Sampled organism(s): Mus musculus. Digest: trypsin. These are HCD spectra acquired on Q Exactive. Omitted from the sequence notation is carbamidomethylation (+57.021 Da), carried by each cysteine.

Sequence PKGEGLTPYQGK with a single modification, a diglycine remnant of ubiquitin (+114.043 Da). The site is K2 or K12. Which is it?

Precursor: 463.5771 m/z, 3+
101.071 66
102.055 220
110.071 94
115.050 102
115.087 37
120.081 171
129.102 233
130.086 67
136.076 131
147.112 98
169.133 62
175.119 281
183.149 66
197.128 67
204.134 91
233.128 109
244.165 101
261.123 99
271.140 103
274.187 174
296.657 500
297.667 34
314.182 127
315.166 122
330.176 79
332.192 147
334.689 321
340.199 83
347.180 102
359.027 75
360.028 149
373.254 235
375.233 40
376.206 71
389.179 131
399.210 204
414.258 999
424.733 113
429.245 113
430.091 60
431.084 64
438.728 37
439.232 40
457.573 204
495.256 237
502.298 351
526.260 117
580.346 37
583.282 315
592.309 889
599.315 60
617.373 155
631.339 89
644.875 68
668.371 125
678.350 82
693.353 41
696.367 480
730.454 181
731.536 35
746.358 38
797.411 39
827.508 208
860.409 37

The modification is placed on K2, which gives PK(+114.04)GEGLTPYQGK. With the modification on K2 there is a fit to y5++ at 296.657, y5 at 592.309 and b6 at 696.367; with it on K12 there is not.

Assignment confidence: firm
Peak identities:
y1	147.11
y2	204.13
y3	332.19
y4	495.26
y5	592.31
y5++	296.66
y6	693.35
y6++	347.18
b2	340.20
b4	526.26
b5	583.28
b6	696.37
b7	797.41
b7++	399.21
y1-H2O	129.10
y1-NH3	130.09
y3-H2O	314.18
y3-NH3	315.17
b6-H2O	678.35
b8-H2O++	438.73
a6	668.37
prec-H2O+++	457.57
internal PY-CO	233.13
internal PY	261.12
internal PYQ	389.18
imm Q	101.07
imm E	102.06
imm Y	136.08
b8-H2O++ isotope	439.23